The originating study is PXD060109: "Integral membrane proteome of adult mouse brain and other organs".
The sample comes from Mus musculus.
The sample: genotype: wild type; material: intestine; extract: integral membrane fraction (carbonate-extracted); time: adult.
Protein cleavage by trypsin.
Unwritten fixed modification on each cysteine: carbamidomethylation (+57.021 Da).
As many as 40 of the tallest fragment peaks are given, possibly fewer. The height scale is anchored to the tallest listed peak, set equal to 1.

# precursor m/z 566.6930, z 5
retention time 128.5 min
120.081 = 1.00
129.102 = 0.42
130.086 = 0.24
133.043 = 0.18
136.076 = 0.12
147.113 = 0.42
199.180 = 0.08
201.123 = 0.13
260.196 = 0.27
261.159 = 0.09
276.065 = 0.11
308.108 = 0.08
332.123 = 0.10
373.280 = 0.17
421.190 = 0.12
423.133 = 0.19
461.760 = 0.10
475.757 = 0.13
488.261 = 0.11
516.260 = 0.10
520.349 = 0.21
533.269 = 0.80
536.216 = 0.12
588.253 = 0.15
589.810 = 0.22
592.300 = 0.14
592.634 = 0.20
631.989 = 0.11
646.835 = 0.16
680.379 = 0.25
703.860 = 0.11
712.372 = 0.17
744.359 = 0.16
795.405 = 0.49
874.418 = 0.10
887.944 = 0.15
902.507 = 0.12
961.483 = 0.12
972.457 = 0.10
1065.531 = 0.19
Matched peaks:
147.113,y1
260.196,y2
373.280,y3
520.349,y4
680.379,y5
795.405,y6
712.372,y11++
475.757,b8++
1065.531,b9
533.269,b9++
589.810,b10++
646.835,b11++
703.860,b12++
887.944,b15++
592.300,b15+++
961.483,b16++
129.102,y1-H2O
130.086,y1-NH3
201.123,int. SL
261.159,int. FI
276.065,int. DC
308.108,int. CF
421.190,int. CFL
423.133,int. DCF
516.260,int. PRDF
536.216,int. FIDC
120.081,immonium F
133.043,immonium C(cam)
592.634,b15+++ M+1
Top hit: VKQHQESLDINNPRDFIDCFLIK
How sure: 99%
Mods: only the fixed ones
Calculated mass: 2828.4279 Da
Intensity explained: 85%
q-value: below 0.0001
Source protein: unspecific monooxygenase (Cyp2c65, Q148B1)
Organism: Mus musculus
Measured neutral mass: 2828.429 Da